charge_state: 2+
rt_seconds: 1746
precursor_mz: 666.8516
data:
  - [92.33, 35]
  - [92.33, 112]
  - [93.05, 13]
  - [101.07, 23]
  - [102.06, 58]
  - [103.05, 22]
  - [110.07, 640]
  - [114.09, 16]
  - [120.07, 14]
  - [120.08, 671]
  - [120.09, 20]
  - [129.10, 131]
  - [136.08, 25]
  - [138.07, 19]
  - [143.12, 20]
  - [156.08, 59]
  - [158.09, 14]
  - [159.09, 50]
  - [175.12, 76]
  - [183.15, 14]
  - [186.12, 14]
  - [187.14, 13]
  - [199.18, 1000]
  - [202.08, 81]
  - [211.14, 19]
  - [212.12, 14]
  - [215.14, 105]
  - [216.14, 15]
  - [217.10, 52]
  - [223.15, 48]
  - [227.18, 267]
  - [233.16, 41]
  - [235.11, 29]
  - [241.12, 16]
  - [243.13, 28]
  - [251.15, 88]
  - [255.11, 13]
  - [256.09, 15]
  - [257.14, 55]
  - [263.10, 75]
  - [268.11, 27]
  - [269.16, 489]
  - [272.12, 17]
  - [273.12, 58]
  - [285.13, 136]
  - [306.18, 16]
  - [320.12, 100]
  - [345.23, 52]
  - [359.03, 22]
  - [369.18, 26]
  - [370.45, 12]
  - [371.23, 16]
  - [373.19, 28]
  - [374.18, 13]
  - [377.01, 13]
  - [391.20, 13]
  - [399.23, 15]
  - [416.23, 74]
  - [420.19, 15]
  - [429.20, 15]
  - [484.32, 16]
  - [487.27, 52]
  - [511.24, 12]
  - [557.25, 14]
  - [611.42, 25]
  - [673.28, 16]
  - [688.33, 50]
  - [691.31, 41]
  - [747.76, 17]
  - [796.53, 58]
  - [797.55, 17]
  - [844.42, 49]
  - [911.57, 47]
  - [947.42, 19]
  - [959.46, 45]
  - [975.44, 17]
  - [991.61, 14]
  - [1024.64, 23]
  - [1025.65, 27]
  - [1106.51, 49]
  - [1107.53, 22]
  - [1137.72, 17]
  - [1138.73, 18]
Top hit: IIFDGVNSAFHL 0.99
Modifications: none
Chemical formula: C63H93N15O17
Precursor mass error: +0.9 ppm
Share of listed intensity explained: 70%
Cleavages seen: 7 of 11
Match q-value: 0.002
Cleavage: one end was not made by the enzyme
Order not fixed by the main ion series: G5-V6, N7-S8, H11-L12
Fragment assignments: imm H 110.07 | y1-H2O 114.09 | imm F 120.08 | a2 199.18 | NS internal 202.08 | b2 227.18 | FD-CO internal 235.11 | y2-H2O 251.15 | NSA-H2O internal 255.11 | FH-CO internal 257.14 | FD internal 263.10 | y2 269.16 | DGV internal 272.12 | NSA internal 273.12 | FH internal 285.13 | FDG internal 320.12 | y3 416.23 | NSAF internal 420.19 | y4 487.27 | y6 688.33 | y8 844.42 | y9 959.46 | y10 1106.51

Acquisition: The digesting enzyme was trypsin. Fragmentation = HCD.